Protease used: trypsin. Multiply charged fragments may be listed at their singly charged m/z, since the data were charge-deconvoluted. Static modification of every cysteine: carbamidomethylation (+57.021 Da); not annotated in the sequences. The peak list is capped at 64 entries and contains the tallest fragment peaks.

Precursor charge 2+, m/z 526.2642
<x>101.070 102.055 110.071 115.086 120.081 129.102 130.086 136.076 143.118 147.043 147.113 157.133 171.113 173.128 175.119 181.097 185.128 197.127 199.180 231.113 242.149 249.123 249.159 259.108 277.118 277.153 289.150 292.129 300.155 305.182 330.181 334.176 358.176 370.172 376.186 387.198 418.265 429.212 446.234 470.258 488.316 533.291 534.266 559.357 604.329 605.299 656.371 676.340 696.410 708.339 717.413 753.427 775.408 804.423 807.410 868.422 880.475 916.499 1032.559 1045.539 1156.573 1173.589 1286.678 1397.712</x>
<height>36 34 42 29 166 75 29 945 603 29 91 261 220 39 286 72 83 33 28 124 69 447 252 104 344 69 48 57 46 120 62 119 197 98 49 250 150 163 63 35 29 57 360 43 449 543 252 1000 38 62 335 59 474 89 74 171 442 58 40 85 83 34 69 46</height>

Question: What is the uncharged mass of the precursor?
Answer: 1050.514 Da = 2 × (m/z − 1.00728).

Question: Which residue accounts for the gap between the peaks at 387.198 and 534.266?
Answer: The gap is 147.068, which matches phenylalanine (F), residue mass 147.068.

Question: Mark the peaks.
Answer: 676.34 y6; 143.12 internal VA-CO; 605.30 y5; 775.41 y7; 249.12 a2; 534.27 y4; 277.12 b2; 175.12 y1; 387.20 y3; 171.11 internal VA; 358.18 b3-H2O; 120.08 Imm-F; 429.21 b4-H2O; 259.11 b2-H2O; 370.17 y3-NH3; 242.15 internal VAA; 376.19 b3; 102.06 a1

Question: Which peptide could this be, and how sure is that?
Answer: EFVAAFPDR (prob. 99%)

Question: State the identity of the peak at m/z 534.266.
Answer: The identity of the m/z 534.266 peak is y4: the last 4 residues (FPDR), charge 1+.

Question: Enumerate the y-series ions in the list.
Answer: y1, y3, y4, y5, y6 and y7.